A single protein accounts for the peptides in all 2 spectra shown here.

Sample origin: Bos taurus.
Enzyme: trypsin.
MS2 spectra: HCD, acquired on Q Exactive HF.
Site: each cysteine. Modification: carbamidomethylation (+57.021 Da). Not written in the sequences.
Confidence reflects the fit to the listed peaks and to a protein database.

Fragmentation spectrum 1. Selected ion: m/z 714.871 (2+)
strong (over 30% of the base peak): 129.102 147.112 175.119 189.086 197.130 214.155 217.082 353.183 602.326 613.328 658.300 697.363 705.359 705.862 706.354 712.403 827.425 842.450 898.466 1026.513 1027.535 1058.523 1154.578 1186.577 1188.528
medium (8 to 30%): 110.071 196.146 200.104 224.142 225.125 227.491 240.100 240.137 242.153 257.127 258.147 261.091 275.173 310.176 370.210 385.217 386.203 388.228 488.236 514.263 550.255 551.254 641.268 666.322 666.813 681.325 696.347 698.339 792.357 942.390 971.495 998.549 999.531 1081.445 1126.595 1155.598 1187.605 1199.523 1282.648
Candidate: REEVVVDAQQQK
Assignment confidence: confident, 99%
Explained peaks: b7 (827.425); b9 (1026.513); precursor-NH3^2 (706.354); b10 (1154.578); precursor-H2O^2 (705.862); b5 (613.328); b8 (898.466); y1 (147.112); b6 (712.403); y5 (602.326); y1-H2O (129.102); y2 (275.173); y2-NH3 (258.147); y3-NH3 (386.203); y10-NH3 (1126.595); b11 (1282.648); b4 (514.263); y3-H2O (385.217)

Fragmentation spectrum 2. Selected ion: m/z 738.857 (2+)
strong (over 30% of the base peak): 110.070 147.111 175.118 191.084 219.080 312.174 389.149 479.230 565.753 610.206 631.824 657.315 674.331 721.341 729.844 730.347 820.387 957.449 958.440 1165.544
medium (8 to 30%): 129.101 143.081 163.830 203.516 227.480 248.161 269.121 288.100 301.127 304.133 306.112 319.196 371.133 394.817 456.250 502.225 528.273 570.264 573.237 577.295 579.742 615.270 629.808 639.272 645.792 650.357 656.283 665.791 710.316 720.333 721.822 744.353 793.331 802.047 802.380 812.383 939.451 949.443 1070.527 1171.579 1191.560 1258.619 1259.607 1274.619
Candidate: ERLEHLEEEHR
Assignment confidence: confident, 98%
Explained peaks: precursor-NH3^2 (730.347); y1 (175.118); precursor-H2O^2 (729.844); H immonium (110.070); b9 (1165.544); y2 (312.174); y10^2 (674.331); b4 (528.273); y7 (949.443); y6 (812.383); y9 (1191.560); y4 (570.264); b2-NH3 (269.121)

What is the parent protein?
Plectin (PLEC, A0A3Q1MRS3).